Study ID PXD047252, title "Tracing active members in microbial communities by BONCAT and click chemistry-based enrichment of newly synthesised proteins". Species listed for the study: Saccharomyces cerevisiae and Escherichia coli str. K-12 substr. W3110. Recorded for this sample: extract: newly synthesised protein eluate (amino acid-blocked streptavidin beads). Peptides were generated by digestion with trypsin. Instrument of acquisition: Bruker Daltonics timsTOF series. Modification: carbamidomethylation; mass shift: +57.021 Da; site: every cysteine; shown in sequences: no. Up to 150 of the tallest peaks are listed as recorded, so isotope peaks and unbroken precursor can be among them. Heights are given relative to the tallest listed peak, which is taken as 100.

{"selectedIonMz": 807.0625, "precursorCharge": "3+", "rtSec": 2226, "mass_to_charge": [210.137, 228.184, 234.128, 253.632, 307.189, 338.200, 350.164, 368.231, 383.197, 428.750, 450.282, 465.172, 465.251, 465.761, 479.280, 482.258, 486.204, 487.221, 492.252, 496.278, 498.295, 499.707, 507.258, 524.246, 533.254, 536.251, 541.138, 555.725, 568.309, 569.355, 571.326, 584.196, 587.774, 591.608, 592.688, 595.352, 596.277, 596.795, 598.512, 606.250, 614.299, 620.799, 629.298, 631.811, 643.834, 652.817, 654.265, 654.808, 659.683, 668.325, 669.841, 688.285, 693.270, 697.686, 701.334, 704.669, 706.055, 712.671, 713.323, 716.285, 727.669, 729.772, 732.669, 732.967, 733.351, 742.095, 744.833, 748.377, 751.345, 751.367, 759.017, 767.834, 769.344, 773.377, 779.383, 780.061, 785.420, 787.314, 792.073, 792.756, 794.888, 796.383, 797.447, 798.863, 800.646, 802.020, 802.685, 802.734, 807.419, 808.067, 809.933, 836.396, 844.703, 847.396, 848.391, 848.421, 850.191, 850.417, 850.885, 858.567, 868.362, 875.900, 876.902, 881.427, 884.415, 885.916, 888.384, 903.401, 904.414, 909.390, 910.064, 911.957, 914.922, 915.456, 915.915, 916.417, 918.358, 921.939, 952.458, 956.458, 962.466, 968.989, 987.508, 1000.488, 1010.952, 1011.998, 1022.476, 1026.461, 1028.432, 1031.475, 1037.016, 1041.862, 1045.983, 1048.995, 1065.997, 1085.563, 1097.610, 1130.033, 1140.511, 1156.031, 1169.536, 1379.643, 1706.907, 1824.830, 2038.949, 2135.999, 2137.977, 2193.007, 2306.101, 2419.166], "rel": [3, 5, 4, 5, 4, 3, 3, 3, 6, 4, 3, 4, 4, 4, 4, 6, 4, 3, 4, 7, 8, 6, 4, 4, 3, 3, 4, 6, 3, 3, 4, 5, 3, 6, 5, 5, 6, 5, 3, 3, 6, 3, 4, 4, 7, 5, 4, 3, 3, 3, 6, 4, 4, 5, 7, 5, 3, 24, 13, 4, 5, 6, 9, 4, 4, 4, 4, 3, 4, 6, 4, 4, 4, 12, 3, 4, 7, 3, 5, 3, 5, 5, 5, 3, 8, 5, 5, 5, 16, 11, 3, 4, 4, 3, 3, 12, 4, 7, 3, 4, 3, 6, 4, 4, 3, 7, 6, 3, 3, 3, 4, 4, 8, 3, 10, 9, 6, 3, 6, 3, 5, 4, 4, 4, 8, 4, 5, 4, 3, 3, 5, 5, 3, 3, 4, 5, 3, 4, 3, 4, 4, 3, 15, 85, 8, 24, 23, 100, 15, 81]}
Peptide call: LLGPDVGFDSINDRPM(+15.99)AEELSK - 90%
PTMs: oxidation on M16
Elemental formula: C104H167N27O37S
Monoisotopic mass: 2418.1737 Da
Error: -3.3 ppm
Explained intensity: 30%
Bond coverage: 8 of 21
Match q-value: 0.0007
Measured neutral mass: 2418.166 Da
Ions assigned: y20 = 2193.007, y16 = 1824.830, y19+++ = 712.671, y19 = 2135.999, y21 = 2306.101, y18 = 2038.949, y18-H2O++ = 1010.952, b5 = 496.278, y12-NH3++ = 701.334, y10++ = 596.277, y15-NH3++ = 875.900, y17++ = 962.466, b6 = 595.352, y10-NH3++ = 587.774, y15++ = 884.415, y8-NH3 = 903.401